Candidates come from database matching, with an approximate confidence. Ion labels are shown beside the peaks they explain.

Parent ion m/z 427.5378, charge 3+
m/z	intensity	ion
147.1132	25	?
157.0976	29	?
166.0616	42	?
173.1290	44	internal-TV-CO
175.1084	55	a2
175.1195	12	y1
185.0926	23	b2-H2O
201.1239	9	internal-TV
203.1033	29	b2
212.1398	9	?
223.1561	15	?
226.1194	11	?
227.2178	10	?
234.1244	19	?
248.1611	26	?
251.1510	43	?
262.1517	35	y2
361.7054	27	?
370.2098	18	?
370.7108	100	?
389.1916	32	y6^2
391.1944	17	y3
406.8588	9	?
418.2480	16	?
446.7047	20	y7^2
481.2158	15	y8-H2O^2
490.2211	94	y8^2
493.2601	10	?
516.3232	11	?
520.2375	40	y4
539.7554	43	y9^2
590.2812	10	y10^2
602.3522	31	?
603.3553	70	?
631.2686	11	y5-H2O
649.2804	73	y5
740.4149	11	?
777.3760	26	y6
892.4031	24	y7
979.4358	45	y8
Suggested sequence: TTVSDKEEESR, high
Modified residues: none | Molecular formula: C50H85N15O24 | Calculated mass: 1279.5892 Da | Error: +1.9 ppm | Explained intensity: 55% | Bonds covered: 10 of 10 | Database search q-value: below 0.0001 | Protein: PAT1 homolog 2 (patl2, E7FAC4) | Residues: 494-504 | Organism: Danio rerio

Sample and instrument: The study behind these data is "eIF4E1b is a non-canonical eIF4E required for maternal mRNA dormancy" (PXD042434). The sample comes from Danio rerio. Protein cleavage by trypsin. The peptide ions were fragmented by HCD.